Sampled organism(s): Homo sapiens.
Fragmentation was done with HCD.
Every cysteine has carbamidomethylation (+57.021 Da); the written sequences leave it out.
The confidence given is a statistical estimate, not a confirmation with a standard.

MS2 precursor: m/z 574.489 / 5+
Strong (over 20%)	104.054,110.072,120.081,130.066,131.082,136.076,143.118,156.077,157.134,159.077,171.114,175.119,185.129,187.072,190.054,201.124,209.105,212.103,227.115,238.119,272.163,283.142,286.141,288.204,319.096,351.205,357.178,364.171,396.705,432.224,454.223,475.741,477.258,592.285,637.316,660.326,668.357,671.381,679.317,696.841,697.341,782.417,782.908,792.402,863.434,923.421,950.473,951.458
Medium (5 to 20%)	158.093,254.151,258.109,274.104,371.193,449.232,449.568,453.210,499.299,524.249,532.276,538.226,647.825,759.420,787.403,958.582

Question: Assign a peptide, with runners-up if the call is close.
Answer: VADALTNAVAHVDDMPNALSALSDLHAH
Chance of being right: 99%

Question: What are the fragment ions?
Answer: 156.077 [y1], 227.115 [y2], 364.171 [y3], 477.258 [y4], 592.285 [y5], 679.317 [y6], 792.402 [y7], 396.705 [y7++], 863.434 [y8], 432.224 [y8++], 950.473 [y9], 475.741 [y9++], 449.232 [y13+++], 171.114 [b2], 286.141 [b3], 357.178 [b4], 532.276 [b11++], 696.841 [b14++], 209.105 [y2-H2O], 951.458 [b19-NH3++], 143.118 [a2], 131.082 [int. SA-CO], 157.134 [int. AL-CO], 159.077 [int. SA], 185.129 [int. AL], 187.072 [int. AD], 201.124 [int. LS], 212.103 [int. PN], 254.151 [int. ALS-H2O], 258.109 [int. ADA], 272.163 [int. ALS], 283.142 [int. PNA], 371.193 [int. ADAL], 453.210 [int. SDLH], 104.054 [immonium M], 110.072 [immonium H], 697.341 [b14++ iso1]